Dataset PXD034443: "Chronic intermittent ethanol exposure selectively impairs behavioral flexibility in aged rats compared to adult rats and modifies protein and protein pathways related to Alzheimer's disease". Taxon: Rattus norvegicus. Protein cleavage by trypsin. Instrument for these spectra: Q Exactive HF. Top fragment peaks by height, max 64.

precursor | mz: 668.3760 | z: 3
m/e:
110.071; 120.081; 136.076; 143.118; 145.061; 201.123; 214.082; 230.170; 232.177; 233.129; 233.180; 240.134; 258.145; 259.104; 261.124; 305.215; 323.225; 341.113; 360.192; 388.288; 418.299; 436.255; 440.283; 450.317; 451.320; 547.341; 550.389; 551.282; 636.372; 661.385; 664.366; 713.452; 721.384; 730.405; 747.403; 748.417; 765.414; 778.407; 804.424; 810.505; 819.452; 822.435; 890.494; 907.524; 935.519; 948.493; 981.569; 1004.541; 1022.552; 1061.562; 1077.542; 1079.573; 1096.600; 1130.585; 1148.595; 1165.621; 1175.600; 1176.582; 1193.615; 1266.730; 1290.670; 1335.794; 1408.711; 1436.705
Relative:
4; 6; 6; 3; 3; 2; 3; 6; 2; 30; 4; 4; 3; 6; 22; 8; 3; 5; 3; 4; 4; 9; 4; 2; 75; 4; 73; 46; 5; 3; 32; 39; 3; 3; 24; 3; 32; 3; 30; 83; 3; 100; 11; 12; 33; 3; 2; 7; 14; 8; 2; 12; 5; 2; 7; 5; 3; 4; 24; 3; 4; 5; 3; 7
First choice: (+304.21)-MDITGLSGNPYVK(+304.21)
ID confidence: 99%
Alternative assignments: n/a
Modified residues: a TMTpro tag on the N-terminus and a TMTpro tag on K13
Formula: C77[13C]14H149N17[15N]4O26S
Mass error: +0.4 ppm
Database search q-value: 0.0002
Organism: Rattus norvegicus
Precursor neutral mass: 2002.106 Da
Assignments: immonium Y at 136.076, internal-SG at 145.061, internal-LS at 201.123, internal-PY-28 at 233.129, internal-GLS-18 at 240.134, internal-GLS at 258.145, internal-SGN at 259.104, internal-PY at 261.124, intact tag at 305.215, internal-PYV at 360.192, b1 at 436.255, y1 at 451.320, y2 at 550.389, b2 at 551.282, a3 at 636.372, b3 at 664.366, y3 at 713.452, b4-18 at 747.403, b4 at 765.414, b5-18 at 804.424, y4 at 810.505, b5 at 822.435, y5-17 at 907.524, b6 at 935.519, y6 at 981.569, b7-18 at 1004.541, b7 at 1022.552, b8-18 at 1061.562, b8 at 1079.573, a9 at 1165.621, b9-18 at 1175.600, b9-17 at 1176.582, b9 at 1193.615, b10 at 1290.670, b11-17 at 1436.705